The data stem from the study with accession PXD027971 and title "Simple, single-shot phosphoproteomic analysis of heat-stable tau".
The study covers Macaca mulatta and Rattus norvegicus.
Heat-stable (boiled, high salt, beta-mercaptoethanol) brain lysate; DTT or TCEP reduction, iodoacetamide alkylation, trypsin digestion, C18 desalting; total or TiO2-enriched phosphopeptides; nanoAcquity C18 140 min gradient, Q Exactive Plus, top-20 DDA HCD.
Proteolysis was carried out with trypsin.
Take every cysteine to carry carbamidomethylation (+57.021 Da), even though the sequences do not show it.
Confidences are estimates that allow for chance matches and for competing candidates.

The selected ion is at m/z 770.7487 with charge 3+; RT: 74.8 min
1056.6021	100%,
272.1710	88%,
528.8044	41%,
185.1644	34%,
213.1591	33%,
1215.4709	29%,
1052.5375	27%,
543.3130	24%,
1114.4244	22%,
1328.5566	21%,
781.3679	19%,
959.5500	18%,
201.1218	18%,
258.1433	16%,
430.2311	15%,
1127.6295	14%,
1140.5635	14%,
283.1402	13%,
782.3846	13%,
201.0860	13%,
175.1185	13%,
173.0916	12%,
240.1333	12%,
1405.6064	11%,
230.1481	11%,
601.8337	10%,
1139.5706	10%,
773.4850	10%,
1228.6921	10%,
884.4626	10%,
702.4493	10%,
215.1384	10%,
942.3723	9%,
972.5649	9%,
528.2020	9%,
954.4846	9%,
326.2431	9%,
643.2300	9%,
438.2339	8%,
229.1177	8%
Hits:
#1 AETKLPGQEGATAPGEAGAVSLKK [0.90]
Theoretical neutral mass: 2309.2227 Da
Source protein: G protein regulated inducer of neurite outgrowth 1 (GPRIN1, F6Z5B6)
Position in protein: 586-609
Taxon: Macaca mulatta
Observed mass: 2309.224 Da
Annotation: 173.0916 is a2+ | 201.0860 is b2+ | 240.1333 is AVS-H2O internal | 258.1433 is AVS internal | 283.1402 is PGQ internal | 430.2311 is b4+ | 528.8044 is y11++ | 543.3130 is b5+ | 702.4493 is y7+ | 773.4850 is y8+ | 884.4626 is y19++ | 954.4846 is b9+ | 959.5500 is y10+ | 1056.6021 is y11+ | 1127.6295 is y12+ | 1228.6921 is y13+
Probably co-isolated: IVITGDADIDHDQE (2+), giving 213.1591 is b2+ | 326.2431 is b3+ | 528.2020 is y4+ | 643.2300 is y5+ | 942.3723 is y8+ | 1114.4244 is y10+ | 1215.4709 is y11+ | 1328.5566 is y12+